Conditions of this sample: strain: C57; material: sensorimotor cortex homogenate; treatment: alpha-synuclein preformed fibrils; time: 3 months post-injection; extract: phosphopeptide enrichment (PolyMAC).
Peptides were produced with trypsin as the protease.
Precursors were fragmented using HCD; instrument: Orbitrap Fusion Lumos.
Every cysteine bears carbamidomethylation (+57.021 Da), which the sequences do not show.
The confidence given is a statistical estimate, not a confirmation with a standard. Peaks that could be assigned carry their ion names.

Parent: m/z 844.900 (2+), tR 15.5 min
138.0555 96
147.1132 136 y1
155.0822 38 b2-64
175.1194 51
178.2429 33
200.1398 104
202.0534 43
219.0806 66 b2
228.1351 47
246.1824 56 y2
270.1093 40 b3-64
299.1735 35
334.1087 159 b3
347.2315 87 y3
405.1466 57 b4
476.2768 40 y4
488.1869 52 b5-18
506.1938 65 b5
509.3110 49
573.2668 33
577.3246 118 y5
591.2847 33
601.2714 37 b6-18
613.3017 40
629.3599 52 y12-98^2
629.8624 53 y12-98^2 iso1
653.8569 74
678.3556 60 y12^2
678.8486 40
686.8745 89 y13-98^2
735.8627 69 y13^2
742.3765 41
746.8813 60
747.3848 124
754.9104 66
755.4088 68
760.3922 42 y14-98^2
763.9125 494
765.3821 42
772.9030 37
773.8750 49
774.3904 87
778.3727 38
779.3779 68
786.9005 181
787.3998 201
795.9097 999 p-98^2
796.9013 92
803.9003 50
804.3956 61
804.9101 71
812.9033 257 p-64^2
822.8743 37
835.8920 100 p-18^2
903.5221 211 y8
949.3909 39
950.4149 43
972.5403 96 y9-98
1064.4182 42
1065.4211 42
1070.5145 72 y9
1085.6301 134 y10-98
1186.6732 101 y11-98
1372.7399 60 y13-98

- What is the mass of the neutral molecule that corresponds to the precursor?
  The calculation (m/z − 1.00728) × 2 returns 1687.785 Da.

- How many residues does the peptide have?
  It contains 15 residues.

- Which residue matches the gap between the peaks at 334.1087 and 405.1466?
  The gap comes to 71.0379. The residue that fits is alanine (A), residue mass 71.0371.

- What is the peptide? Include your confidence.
  - AM(+15.99)DATLS(+79.97)PTKTETVK (high)